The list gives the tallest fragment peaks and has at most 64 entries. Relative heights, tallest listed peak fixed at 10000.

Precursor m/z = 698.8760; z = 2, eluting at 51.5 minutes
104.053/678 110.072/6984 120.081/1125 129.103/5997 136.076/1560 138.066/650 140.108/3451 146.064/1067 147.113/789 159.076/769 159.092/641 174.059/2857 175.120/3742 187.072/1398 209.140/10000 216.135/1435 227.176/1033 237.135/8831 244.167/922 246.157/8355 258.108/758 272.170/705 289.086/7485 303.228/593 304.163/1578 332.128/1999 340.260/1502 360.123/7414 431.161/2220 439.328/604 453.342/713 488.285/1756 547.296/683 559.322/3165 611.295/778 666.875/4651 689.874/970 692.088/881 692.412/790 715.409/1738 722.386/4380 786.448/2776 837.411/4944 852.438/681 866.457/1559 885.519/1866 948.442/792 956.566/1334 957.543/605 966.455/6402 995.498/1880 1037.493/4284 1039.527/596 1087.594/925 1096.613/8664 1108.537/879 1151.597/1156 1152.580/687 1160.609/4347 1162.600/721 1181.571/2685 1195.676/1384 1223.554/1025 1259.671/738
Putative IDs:
1. HVGM(ox)AVAGLLADAR (prob. 90%)
Mods: oxidation on M4
Calculated mass: 1395.7293 Da
Precursor error: +5.9 ppm
Matched intensity: 45%
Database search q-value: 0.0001
From protein: Proteasome subunit alpha type-3 (PSMA3, P25788)
Residues the ladder does not order: G3-M4, G8-L9, L10-D12
Matched peaks: 175.120 = y1 +R, 246.157 = y2 +A, 715.409 = y7, 786.448 = y8 +A, 885.519 = y9 +V, 956.566 = y10 +A, 1160.609 = y12 +GM(ox), 1259.671 = y13 +V, 237.135 = b2 +HV, 611.295 = b6, 852.438 = b9 +AGL, 1151.597 = b12 +LAD, 1096.613 = y12-CH4SO, 1195.676 = y13-CH4SO, 547.296 = b6-CH4SO, 1087.594 = b12-CH4SO, 209.140 = a2, 666.875 = parent-CH4SO²⁺, 689.874 = parent-H2O²⁺, 258.108 = internal ADA, 104.053 = Imm-M, 110.072 = Imm-H

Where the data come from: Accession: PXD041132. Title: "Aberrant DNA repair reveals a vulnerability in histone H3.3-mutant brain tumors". This one is from Homo sapiens. Conditions of this sample: strain: U2OS; material: cells (histone gel bands from total extract). The digesting enzyme was trypsin. Spectra from Q Exactive HF, fragmentation method HCD.